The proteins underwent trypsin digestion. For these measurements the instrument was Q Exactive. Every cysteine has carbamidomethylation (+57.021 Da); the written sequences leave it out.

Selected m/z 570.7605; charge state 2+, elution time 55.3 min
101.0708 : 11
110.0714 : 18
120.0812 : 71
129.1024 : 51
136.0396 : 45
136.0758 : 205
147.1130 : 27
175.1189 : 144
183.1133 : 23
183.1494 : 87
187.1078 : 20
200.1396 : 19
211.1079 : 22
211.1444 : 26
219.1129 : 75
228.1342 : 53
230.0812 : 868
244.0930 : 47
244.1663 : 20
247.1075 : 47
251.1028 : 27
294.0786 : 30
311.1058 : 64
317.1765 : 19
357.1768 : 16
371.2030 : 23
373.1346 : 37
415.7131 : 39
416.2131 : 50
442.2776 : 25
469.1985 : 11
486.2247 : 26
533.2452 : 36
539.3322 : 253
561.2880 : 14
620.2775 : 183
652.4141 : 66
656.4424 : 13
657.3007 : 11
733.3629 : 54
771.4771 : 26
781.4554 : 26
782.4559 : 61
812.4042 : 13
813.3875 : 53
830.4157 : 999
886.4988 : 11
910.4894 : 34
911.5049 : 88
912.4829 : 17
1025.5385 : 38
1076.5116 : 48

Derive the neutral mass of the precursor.
1139.506 Da = 2 × (m/z − 1.00728).

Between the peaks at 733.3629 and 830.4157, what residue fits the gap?
A residue mass of 97.0528, that of proline (P), matches the observed gap of 97.0528.

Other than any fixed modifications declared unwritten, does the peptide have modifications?
Yes, the peptide has oxidation on M2.

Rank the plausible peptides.
  YM(+15.99)PISGWDR [0.99]

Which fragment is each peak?
y(1)+ (175.1189), y(4)+ (533.2452), y(5)+ (620.2775), y(6)+ (733.3629), y(7)+ (830.4157), y(7)++ (415.7131), b(2)+ (311.1058), y(7)-H2O+ (812.4042), y(7)-NH3+ (813.3875), b(2)-CH4SO+ (247.1075), int PI-CO (183.1494), int PI (211.1444), Imm-Y (136.0758)
Probably mixed in: INEELPPGLR, charge 2, m/z 569.32; its peaks: b(2)+ (228.1342), b(3)+ (357.1768), y(4)+ (442.2776), y(5)+ (539.3322), y(6)+ (652.4141), y(7)+ (781.4554)